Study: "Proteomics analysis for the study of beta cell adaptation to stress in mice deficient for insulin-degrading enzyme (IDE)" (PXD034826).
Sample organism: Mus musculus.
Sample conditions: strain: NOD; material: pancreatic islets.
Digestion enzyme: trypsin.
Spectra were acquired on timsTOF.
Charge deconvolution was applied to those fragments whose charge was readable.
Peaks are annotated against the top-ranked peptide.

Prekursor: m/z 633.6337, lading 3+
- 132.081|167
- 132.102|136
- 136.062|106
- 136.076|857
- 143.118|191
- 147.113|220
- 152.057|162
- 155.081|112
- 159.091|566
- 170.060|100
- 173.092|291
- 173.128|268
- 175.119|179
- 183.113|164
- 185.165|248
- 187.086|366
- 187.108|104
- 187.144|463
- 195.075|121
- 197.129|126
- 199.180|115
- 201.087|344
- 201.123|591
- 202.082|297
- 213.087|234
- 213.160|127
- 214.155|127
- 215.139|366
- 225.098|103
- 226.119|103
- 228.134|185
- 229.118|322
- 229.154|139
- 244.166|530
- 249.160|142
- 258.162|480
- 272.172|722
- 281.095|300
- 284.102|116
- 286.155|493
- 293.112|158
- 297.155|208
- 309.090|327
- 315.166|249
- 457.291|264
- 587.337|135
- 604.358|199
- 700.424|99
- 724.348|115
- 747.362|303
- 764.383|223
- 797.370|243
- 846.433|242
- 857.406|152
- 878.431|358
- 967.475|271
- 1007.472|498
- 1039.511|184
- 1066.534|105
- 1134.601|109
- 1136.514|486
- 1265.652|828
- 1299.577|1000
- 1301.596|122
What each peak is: y1 at 175.119 | y2 at 272.172 | y3 at 457.291 | y4 at 604.358 | y5 at 764.383 | y6 at 878.431 | y7 at 1007.472 | y8 at 1136.514 | y9 at 1299.577 | b2 at 286.155 | y4-NH3 at 587.337 | y5-NH3 at 747.362 | a2 at 258.162 | internal NSI-H2O at 297.155 | internal NSI at 315.166 | Imm-Y at 136.076 | Imm-W at 159.091
Ranking:
1) VWNSIYEENC[Carbamidomethyl]FK[Carbamidomethyl]PR: 90%
Modifications: carbamidomethylation on C10 and carbamidomethylation on K12
Elemental formula: C85H123N23O25S
Calculated monoisotopic mass: 1897.8781 Da
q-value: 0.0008
Protein: ERO1-like protein beta (Ero1b, Q8R2E9)